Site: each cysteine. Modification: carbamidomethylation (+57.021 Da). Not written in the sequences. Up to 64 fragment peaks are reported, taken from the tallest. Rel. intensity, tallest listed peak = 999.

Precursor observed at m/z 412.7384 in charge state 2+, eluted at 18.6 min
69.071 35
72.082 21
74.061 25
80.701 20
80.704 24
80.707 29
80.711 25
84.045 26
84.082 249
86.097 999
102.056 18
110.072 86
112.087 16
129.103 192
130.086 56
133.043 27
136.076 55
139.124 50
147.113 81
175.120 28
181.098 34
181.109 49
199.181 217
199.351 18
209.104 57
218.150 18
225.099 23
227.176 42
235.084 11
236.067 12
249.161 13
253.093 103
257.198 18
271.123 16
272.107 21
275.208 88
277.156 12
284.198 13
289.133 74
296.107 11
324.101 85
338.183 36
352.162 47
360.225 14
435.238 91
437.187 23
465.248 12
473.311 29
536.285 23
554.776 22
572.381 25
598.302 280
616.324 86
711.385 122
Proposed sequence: DHVLAAAK - very likely
Modifications: none | Chemical formula: C36H61N11O11 | Error: +8.5 ppm | Intensity explained: 53% | Backbone bonds with an ion: 6 of 7 | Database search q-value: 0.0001 | Measured neutral mass: 823.462 Da | Residues the ladder does not order: D1-H2
Interpreted peaks:
mz,ion
72.082,immonium V
84.082,immonium K-NH3
86.097,immonium L/I
110.072,immonium H
129.103,y1-H2O
130.086,y1-NH3
147.113,y1
218.150,y2
225.099,a2
235.084,b2-H2O
253.093,b2
284.198,internal VLA
352.162,b3
360.225,y4
465.248,b4
473.311,y5
536.285,b5
572.381,y6

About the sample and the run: The sample was obtained from Schistosoma mansoni. The sample: material: esophageal fragment; time: adult, 45 days after mouse infection. enzyme=trypsin.